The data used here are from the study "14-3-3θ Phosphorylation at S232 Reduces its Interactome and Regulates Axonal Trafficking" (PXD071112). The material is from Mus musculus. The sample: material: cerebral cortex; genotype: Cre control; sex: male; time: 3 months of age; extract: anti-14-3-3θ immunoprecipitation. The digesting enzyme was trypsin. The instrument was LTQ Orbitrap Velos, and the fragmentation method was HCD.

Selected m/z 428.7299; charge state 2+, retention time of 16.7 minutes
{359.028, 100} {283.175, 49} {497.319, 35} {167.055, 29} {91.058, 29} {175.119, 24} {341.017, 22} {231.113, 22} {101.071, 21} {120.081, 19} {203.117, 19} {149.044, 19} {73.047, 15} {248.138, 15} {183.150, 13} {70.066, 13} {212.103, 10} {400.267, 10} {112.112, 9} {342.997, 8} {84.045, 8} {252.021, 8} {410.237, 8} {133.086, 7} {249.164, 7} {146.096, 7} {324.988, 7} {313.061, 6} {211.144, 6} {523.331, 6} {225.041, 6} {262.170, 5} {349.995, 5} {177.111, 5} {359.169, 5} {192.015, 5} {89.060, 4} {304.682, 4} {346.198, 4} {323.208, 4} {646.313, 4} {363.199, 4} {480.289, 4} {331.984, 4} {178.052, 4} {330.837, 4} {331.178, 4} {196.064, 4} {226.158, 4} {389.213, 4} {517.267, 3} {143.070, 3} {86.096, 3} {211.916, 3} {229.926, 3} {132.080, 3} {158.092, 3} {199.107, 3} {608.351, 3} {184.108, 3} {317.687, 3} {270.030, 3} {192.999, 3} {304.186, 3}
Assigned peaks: nothing assigned
Possible peptides: unidentified
Observed mass: 855.445 Da